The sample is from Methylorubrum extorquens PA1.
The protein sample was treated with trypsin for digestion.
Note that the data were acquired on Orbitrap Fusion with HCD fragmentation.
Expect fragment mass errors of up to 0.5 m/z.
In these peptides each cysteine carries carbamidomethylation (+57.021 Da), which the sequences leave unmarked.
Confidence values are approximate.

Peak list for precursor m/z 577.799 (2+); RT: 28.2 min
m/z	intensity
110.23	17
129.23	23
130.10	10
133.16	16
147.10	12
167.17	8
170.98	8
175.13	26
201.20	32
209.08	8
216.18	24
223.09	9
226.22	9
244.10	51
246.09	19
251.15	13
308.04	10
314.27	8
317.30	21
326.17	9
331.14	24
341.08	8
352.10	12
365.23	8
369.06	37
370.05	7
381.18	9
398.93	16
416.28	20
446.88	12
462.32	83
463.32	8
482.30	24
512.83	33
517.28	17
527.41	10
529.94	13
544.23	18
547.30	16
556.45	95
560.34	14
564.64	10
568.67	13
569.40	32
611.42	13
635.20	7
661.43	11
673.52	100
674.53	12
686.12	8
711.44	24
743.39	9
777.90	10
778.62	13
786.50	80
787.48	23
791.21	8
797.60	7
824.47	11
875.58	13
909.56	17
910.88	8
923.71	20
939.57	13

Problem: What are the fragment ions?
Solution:
m/z 175.13: y1 +R
m/z 246.09: y2 +A
m/z 317.30: y3 +A
m/z 416.28: y4 +V
m/z 544.23: y5 +Q
m/z 673.52: y6 +E
m/z 786.50: y7 +I
m/z 923.71: y8 +H
m/z 462.32: y8²⁺
m/z 512.83: y9²⁺ +T
m/z 369.06: b3 +[+43.0058]-STH
m/z 482.30: b4 +I
m/z 611.42: b5 +E
m/z 909.56: b8 +QVA
m/z 341.08: a3
m/z 110.23: H immonium
m/z 370.05: b3 M+1
m/z 674.53: y6 M+1
m/z 787.48: y7 M+1

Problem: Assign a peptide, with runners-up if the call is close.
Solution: [+43.0058]-STHIEQVAAR [85%]

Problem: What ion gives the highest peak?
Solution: The m/z 673.52 peak is y6, meaning the last 6 residues (EQVAAR), charge 1+.

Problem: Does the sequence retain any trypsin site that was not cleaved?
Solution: Zero.

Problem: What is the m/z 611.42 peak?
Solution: m/z 611.42 is identified as b5, representing the first 5 residues (STHIE), charge 1+.

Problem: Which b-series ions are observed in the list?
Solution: b3, b4, b5 and b8.